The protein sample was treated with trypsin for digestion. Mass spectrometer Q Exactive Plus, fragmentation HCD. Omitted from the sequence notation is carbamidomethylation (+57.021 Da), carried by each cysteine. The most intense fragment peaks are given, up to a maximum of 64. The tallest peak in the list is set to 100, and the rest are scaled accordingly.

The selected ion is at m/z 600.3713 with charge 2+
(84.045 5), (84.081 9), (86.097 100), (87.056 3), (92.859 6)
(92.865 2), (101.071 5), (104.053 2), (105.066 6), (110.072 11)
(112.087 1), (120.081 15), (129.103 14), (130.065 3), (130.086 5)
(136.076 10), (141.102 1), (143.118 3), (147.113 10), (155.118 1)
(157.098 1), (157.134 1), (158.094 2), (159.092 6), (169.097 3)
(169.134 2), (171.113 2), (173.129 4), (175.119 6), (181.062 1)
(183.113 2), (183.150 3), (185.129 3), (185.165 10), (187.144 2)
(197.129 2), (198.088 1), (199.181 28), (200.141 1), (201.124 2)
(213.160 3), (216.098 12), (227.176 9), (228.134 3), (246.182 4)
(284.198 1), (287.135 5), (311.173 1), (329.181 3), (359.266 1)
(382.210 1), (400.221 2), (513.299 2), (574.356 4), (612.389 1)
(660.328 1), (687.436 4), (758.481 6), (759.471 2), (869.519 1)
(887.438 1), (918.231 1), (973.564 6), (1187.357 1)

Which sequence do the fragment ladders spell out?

Precursor m/z 600.3713 at 2+ works out to 1198.728 Da neutral mass.

For the y series, read from the C-terminus and start from water plus a proton (19.018):
y1 147.113: +128.095 = K
y2 246.182: +99.069 = V
y3 359.266: +113.084 = L/I
y5 574.356: +215.090 = a gap (could be N + T, or Q + S, in either order)
y6 687.436: +113.080 = L/I
y7 758.481: +71.045 = A
y9 973.564: +215.083 = a gap (could be N + T, or Q + S, in either order)
From: last y ion; to: whole peptide (MH+); difference: 226.17 = maybe L/I + L/I

Stepping through the b ions from the N-terminus, beginning from a proton (1.007):
b2 227.176: +226.169 = maybe L/I + L/I
b 513.299: +286.123 = residues not identified by this step

Together the steps give (226.169 Da)(215.083 Da)AL(215.090 Da)LVK, with each open stretch written as its mass. Each L may be isoleucine.

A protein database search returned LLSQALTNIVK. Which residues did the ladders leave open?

- LL: calculated 226.168, observed 226.169
- SQ: calculated 215.091, observed 215.083
- TN: calculated 215.091, observed 215.090
Whole peptide: calculated 1198.729 Da, measured 1198.728.

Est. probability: 0.99
Matched peaks: 84.045 immonium Q-NH3; 84.081 immonium K-NH3; 86.097 immonium L/I; 87.056 immonium N; 101.071 immonium Q; 129.103 y1-H2O; 130.086 y1-NH3; 147.113 y1; 157.134 int AL-CO; 173.129 int LS-CO; 183.113 int LS-H2O; 185.129 int AL; 185.165 int IV-CO; 198.088 int SQ-H2O; 199.181 a2; 200.141 int NI-CO; 201.124 int LS; 213.160 int IV; 216.098 int SQ; 227.176 b2; 228.134 int NI; 246.182 y2; 287.135 int SQA; 311.173 int LSQ-H2O; 329.181 int LSQ; 359.266 y3; 400.221 int LSQA; 513.299 b5; 574.356 y5; 687.436 y6; 758.481 y7; 869.519 y8-NH3; 973.564 y9